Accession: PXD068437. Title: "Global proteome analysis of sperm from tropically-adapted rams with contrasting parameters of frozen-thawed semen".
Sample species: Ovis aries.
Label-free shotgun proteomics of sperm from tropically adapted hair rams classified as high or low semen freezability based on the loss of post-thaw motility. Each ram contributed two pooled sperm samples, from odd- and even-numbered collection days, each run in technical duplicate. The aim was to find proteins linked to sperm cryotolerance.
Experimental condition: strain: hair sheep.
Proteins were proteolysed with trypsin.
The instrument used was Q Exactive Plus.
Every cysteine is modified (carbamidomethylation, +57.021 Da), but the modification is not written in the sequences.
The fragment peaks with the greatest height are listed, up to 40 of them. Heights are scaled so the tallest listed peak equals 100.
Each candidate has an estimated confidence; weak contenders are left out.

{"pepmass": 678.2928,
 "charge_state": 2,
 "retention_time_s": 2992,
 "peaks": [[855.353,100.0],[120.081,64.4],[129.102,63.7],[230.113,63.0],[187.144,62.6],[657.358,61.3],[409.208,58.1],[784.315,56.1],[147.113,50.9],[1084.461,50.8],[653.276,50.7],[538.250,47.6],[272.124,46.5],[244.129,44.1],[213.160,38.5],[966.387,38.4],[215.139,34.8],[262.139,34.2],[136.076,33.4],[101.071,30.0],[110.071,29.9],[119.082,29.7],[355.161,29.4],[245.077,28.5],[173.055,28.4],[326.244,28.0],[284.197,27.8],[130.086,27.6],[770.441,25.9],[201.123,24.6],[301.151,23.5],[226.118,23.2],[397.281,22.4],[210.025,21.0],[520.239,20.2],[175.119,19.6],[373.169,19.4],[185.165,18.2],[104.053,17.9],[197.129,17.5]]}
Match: DGVTQAMDEFDK, probability 99%
Modifications: none; Precursor error: -0.0 ppm; Bond coverage: 10 of 11; Precursor neutral mass: 1354.571 Da; Residues whose order the peaks leave open: D1-G2
Peak assignments: 147.11 = y1, 262.14 = y2, 409.21 = y3, 538.25 = y4, 653.28 = y5, 784.32 = y6, 855.35 = y7, 1084.46 = y9, 173.06 = b2, 272.12 = b3, 373.17 = b4, 129.10 = y1-18, 130.09 = y1-17, 520.24 = y4-18, 966.39 = y8-17, 355.16 = b4-18, 244.13 = a3, 201.12 = int VT, 230.11 = int TQ, 245.08 = int DE, 301.15 = int TQA, 101.07 = immonium Q, 104.05 = immonium M, 120.08 = immonium F